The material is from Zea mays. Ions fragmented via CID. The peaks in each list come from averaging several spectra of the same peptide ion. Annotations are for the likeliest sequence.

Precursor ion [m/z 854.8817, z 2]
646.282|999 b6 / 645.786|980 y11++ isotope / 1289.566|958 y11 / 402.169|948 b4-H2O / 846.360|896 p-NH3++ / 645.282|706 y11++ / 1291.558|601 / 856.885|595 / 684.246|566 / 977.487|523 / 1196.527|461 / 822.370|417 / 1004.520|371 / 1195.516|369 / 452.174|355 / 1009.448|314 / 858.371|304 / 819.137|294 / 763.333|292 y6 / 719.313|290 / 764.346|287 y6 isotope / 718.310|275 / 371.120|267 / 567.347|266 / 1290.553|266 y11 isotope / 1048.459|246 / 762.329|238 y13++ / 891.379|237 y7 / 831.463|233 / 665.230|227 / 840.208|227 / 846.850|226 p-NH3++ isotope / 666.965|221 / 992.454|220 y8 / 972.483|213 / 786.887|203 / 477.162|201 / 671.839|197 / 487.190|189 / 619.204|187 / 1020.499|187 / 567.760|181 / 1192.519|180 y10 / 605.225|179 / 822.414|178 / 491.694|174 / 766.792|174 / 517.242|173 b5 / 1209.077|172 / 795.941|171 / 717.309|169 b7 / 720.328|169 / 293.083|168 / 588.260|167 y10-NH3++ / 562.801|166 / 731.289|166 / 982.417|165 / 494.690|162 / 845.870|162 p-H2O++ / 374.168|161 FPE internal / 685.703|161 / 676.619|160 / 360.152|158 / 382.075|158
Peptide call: ANSFPEATQWSEGER
Reliability: firm, 99%
Modified residues: none
Chemical formula: C73H105N21O27
Explained intensity: 41%
Bond coverage: 7 of 14